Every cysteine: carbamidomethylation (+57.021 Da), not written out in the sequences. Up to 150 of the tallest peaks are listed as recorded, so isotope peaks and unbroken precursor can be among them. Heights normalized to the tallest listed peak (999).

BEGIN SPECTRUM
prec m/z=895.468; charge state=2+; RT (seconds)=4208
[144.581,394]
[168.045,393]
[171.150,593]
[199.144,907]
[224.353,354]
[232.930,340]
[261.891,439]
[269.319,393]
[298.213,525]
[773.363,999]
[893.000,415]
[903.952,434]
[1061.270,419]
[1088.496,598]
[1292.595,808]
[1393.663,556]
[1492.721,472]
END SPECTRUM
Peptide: VVVVTGFSEVGPWGNSR
Match probability: 90%
Close rivals: nothing close
Mods: none
Elemental formula: C81H124N22O24
Theoretical neutral mass: 1788.9159 Da
Explained intensity: 60%
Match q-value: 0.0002
Taxon: Aspergillus brasiliensis
Measured neutral mass: 1788.921 Da
Stretches of unproven order: G6-F7, S8-V10, G11-R17
Peak annotations: y7 = 773.363, y10 = 1088.496, y12 = 1292.595, y13 = 1393.663, y14 = 1492.721, b2 = 199.144, b3 = 298.213, a2 = 171.150

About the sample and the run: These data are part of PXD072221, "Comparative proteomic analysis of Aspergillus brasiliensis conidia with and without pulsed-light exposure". The sample was sourced from Aspergillus brasiliensis CBS 101740. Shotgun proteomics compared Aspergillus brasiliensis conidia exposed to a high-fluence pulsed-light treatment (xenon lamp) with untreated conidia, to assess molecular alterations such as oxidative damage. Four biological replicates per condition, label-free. Recorded for this sample: strain: CBS 101740; material: conidia; treatment: pulsed light; dose: 1.24 J/cm2. The digest was prepared with trypsin. Note that the instrument was Q Exactive HF.